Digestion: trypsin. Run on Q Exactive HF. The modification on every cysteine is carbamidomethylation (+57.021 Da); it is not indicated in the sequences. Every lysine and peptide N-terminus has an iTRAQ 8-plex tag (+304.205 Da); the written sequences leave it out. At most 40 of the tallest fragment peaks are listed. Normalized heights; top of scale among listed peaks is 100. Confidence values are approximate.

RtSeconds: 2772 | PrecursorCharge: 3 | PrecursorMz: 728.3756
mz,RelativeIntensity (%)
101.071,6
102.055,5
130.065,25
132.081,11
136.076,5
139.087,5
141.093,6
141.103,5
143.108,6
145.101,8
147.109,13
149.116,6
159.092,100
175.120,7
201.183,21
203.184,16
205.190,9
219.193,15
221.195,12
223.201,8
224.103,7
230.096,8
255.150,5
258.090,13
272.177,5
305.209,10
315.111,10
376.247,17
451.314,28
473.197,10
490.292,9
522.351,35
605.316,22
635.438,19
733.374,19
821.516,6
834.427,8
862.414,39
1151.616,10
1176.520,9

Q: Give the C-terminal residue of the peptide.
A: Lysine, written K.

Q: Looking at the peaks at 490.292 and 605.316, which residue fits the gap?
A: The residue mass of aspartate (D) is 115.027, which matches the gap of 115.024.

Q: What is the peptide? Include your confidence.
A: ANDQEPCGWWLAK 0.99

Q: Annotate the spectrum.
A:
101.071	immonium Q
102.055	immonium E
159.092	immonium W
230.096	int PC-CO
258.090	int PC
305.209	cleaved tag
315.111	int PCG
376.247	b1+
451.314	y1+
490.292	b2+
522.351	y2+
605.316	b3+
635.438	y3+
733.374	b4+
821.516	y4+
862.414	b5+
1176.520	b8+